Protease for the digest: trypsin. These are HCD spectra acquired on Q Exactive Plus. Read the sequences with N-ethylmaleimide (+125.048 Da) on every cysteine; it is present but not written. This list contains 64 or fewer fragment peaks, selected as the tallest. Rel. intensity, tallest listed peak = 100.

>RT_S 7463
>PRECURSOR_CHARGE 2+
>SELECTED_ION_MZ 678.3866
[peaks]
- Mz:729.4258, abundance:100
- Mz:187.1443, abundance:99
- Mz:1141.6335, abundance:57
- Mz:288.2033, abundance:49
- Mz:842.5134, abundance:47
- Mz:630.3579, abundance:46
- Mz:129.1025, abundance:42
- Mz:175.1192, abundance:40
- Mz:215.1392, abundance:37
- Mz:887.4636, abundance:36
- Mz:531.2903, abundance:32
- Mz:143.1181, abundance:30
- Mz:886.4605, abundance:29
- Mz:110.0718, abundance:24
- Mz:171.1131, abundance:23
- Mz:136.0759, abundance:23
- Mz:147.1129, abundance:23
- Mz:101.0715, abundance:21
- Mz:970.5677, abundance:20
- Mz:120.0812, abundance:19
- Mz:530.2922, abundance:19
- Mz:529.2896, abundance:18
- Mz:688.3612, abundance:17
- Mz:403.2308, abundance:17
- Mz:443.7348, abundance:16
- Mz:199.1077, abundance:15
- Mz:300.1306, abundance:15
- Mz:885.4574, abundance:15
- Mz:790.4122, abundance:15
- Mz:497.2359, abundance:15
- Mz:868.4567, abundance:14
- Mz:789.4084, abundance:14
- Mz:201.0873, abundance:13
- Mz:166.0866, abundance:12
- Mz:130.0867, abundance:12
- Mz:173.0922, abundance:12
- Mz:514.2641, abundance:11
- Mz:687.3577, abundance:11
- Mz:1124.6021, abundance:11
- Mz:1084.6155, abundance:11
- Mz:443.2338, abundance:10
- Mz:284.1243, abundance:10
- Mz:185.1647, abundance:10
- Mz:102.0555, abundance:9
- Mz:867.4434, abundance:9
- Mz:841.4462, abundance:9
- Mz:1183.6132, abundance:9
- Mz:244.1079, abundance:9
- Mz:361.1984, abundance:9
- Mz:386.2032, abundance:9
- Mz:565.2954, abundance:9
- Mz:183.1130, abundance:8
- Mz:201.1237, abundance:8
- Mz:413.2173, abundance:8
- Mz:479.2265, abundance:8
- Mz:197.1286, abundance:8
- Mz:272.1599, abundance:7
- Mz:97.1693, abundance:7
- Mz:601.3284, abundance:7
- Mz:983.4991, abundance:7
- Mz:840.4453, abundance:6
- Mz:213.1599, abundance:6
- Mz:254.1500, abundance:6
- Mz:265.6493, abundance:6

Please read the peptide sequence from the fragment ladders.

Converting the precursor at m/z 678.3866 (2+) to neutral mass gives 1354.759 Da.

y series, read from the C-terminus, starting from water plus a proton (19.018):
y1 175.1192: +156.1014 = R
y2 288.2033: +113.0841 = L/I
y3 403.2308: +115.0275 = D
y4 531.2903: +128.0595 = Q
y5 630.3579: +99.0676 = V
y6 729.4258: +99.0679 = V
y7 842.5134: +113.0876 = L/I
y8 970.5677: +128.0543 = Q
y9 1084.6155: +114.0478 = N
y10 1141.6335: +57.0180 = G
Subtracting the last y ion from MH+: 214.13 = a gap that fits L/I + T (order open)

The b series goes from the N-terminus, and its starting value is a proton (1.007):
b2 215.1392: +214.1319 = a gap that fits L/I + T (order open)
b3 272.1599: +57.0207 = G
b4 386.2032: +114.0433 = N
b5 514.2641: +128.0609 = Q

That gives (214.1319 Da)GNQLVVQDLR; these steps do not settle the rest. L = Leu or Ile.

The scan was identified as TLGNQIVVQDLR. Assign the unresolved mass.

214.1319 = TL (calculated 214.132)
The whole peptide comes to 1354.757 Da, against 1354.759 measured.

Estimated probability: 99%
Fragment matches:
- 175.1192: y1 +R
- 288.2033: y2 +L
- 403.2308: y3 +D
- 531.2903: y4 +Q
- 630.3579: y5 +V
- 729.4258: y6 +V
- 842.5134: y7 +I
- 970.5677: y8 +Q
- 1084.6155: y9 +N
- 1141.6335: y10 +G
- 215.1392: b2 +TL
- 272.1599: b3 +G
- 386.2032: b4 +N
- 514.2641: b5 +Q
- 1124.6021: y10-NH3
- 197.1286: b2-H2O
- 254.1500: b3-H2O
- 497.2359: b5-NH3
- 187.1443: a2
- 143.1181: internal LG-CO
- 171.1131: internal LG
- 185.1647: internal IV-CO
- 213.1599: internal IV
- 300.1306: internal GNQ
- 413.2173: internal LGNQ
- 101.0715: Imm-Q